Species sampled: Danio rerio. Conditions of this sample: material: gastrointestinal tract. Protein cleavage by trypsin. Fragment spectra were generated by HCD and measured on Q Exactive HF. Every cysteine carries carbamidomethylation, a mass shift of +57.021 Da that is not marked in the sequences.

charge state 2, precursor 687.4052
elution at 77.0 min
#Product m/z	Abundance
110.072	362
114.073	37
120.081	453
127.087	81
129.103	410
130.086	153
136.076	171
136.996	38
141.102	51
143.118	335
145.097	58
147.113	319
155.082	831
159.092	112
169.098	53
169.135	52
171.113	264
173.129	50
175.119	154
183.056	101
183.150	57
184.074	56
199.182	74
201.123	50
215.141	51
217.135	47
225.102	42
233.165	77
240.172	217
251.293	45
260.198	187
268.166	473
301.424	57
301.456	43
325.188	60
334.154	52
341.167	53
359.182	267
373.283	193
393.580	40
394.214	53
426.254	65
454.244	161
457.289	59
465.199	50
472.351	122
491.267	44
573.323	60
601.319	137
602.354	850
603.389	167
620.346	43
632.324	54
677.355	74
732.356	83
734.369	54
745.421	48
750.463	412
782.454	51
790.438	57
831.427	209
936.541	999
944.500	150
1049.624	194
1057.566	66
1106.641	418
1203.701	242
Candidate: VAPGIWFMVLLK
Probability correct: 99%
Modified residues: none | Calculated mass: 1372.7941 Da | Mass error: +1.3 ppm | Share of listed intensity explained: 73% | Backbone bonds with an ion: 10 of 11 | Observed mass: 1372.796 Da
Ions assigned: 120.081 -> imm(F), 127.087 -> int PG-CO, 129.103 -> y1-H2O, 130.086 -> y1-NH3, 141.102 -> int AP-CO, 143.118 -> a2, 147.113 -> y1, 155.082 -> int PG, 159.092 -> imm(W), 169.098 -> int AP, 171.113 -> b2, 240.172 -> a3, 260.198 -> y2, 268.166 -> b3, 325.188 -> b4, 334.154 -> int WF, 373.283 -> y3, 454.244 -> int PGIW, 457.289 -> int MVLL, 465.199 -> int WFM, 472.351 -> y4, 491.267 -> int FMVL, 601.319 -> int PGIWF, 602.354 -> y10(2+), 603.389 -> y5, 732.356 -> int PGIWFM, 750.463 -> y6, 936.541 -> y7, 1049.624 -> y8, 1106.641 -> y9, 1203.701 -> y10